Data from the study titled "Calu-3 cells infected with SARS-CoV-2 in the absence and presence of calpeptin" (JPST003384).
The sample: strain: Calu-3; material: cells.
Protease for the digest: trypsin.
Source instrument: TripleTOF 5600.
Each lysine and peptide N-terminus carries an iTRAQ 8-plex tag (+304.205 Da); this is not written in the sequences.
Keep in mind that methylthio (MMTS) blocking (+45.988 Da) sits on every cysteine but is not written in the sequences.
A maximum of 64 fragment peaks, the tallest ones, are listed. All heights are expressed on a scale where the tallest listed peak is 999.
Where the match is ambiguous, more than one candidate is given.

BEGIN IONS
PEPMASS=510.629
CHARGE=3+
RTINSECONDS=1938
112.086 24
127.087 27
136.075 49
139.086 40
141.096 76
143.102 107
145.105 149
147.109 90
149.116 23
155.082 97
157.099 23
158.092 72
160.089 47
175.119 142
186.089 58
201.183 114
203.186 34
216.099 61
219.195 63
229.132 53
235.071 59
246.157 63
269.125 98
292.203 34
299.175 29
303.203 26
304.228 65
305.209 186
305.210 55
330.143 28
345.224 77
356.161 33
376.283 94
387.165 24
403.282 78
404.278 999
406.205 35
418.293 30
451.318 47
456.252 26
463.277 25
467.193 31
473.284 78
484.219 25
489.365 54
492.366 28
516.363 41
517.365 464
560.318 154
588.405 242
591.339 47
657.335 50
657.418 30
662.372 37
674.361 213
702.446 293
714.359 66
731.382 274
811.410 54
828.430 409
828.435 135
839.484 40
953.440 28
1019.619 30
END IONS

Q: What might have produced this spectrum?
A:
1. VLANPGNSQVAR - 0.99

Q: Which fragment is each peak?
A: imm. R-NH3 112.09, PG-CO internal 127.09, PG internal 155.08, y1-NH3 158.09, y1 175.12, AN internal 186.09, SQ internal 216.10, y2-NH3 229.13, y2 246.16, NPG internal 269.13, LAN internal 299.18, NSQ internal 330.14, y3 345.22, a1 376.28, GNSQ internal 387.17, b1 404.28, y8-NH3++ 406.21, y4-NH3 456.25, y4 473.28, PGNSQ internal 484.22, a2 489.37, b2 517.37, y5 560.32, b3 588.41, y6-NH3 657.34, y6 674.36, b4 702.45, y7-NH3 714.36, y7 731.38, y8-NH3 811.41, y8 828.43, b6-NH3 839.48

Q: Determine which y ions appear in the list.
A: y1, y2, y3, y4, y5, y6, y7 and y8.